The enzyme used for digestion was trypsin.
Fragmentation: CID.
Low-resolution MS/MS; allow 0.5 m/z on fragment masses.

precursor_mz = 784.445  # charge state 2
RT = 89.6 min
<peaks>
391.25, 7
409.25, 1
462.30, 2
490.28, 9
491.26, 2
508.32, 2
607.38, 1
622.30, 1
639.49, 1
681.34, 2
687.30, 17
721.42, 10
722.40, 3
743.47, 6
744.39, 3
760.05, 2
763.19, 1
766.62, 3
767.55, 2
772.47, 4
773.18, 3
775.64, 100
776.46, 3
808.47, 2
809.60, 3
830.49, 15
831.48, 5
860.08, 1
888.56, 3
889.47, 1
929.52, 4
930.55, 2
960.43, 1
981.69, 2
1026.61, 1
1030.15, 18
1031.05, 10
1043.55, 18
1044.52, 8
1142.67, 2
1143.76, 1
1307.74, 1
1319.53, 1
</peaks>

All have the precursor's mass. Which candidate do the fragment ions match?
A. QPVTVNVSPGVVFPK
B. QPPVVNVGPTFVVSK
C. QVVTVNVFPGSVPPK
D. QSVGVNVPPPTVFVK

QPVTVNVSPGVVFPK, listed as A. The b and y ions that match come to 9 for A, 1 for B, 1 for C and 0 for D.

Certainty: 0.99
Marked peaks:
y_3	391.25
b_4-17	409.25
y_4	490.28
y_4 isotope	491.26
b_5-17	508.32
b_6-17	622.30
b_7-17	721.42
b_7-17 isotope	722.40
y_7	743.47
y_7 isotope	744.39
parent-18^2	775.64
b_8-17	808.47
y_8	830.49
y_8 isotope	831.48
y_9	929.52
y_9 isotope	930.55
y_10	1043.55
y_10 isotope	1044.52
y_11	1142.67
y_11 isotope	1143.76
b_13-17	1307.74